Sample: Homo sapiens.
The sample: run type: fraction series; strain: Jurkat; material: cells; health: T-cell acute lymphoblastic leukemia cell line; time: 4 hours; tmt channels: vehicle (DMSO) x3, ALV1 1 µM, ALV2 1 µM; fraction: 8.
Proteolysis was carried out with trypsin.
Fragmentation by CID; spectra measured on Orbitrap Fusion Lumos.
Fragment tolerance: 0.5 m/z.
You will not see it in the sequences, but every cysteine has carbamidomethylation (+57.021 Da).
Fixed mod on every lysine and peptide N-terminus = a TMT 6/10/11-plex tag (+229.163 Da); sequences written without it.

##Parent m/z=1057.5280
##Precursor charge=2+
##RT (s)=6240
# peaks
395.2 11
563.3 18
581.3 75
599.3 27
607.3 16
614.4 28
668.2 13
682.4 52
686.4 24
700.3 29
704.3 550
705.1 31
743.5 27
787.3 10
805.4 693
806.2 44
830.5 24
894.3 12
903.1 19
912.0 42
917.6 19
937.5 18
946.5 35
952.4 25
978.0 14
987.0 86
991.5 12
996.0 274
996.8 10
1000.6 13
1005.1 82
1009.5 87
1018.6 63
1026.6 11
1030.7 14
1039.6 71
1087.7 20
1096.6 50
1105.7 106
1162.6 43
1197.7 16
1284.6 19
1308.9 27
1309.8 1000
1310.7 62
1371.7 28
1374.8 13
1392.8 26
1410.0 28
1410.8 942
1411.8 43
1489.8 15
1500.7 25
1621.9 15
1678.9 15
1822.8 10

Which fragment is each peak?
y8 at 607.3, b4 at 614.4, y9-H2O at 686.4, y9 at 704.3, b5 at 743.5, y10 at 805.4, y10+i at 806.2, b6 at 830.5, b7 at 917.6, y11 at 952.4, y12-H2O at 991.5, b8-H2O at 1000.6, y12 at 1009.5, b8 at 1018.6, b9-H2O at 1087.7, y13 at 1096.6, b9 at 1105.7, b10 at 1162.6, b11 at 1309.8, b11+i at 1310.7, y16 at 1371.7, b12-H2O at 1392.8, b12 at 1410.8, b12+i at 1411.8, b13-H2O at 1489.8, y17 at 1500.7, b15 at 1621.9, b16 at 1678.9

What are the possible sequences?
ATLVESSTSGFTPGGGGSSVS
Confidence: 0.99

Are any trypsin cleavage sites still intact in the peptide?
No missed cleavages.

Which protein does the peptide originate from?
Nuclear autoantigenic sperm protein (NASP, P49321), residues 672 to 692.